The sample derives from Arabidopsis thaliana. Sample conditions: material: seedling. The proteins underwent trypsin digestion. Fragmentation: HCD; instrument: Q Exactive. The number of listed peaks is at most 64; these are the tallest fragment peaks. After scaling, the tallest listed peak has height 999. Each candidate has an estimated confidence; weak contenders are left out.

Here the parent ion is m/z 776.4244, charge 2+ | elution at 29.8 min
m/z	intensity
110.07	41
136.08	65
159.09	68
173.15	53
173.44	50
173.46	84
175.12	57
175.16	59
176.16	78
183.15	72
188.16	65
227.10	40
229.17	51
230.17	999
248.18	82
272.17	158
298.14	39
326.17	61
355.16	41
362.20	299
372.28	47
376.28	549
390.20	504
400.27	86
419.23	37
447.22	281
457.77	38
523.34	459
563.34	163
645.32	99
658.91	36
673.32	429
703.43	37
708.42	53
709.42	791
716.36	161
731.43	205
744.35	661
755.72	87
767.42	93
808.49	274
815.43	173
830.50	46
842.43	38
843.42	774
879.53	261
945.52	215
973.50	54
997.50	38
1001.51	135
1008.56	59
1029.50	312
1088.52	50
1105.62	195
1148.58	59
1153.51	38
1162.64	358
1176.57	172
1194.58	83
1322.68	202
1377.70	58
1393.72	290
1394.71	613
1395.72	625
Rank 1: [TMT6plex]-C[Carbamidomethyl]GPEAVWFK[TMT6plex], probability 99%
Modified residues: a TMT 6/10/11-plex tag on the N-terminus, carbamidomethylation on C1 and a TMT 6/10/11-plex tag on K9; Elemental formula: C67[13C]8H112N14[15N]2O17S; Monoisotopic mass: 1550.8321 Da; Share of listed intensity explained: 66%; Bonds covered: 7 of 8; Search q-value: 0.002; Precursor neutral mass: 1550.834 Da; Cleavage: one end was not made by the enzyme
What each peak is:
ion	m/z
imm. W	159.09
PE internal	227.10
cleaved tag	230.17
PEA internal	298.14
GPEA internal	355.16
a1	362.20
y1	376.28
b1	390.20
a2	419.23
b2	447.22
y2	523.34
b4	673.32
y3	709.42
a5	716.36
b5	744.35
p-H2O(2+)	767.42
y4	808.49
a6	815.43
b6	843.42
y5	879.53
a7	1001.51
b7	1029.50
y7	1105.62
a8	1148.58
y8	1162.64
b8	1176.57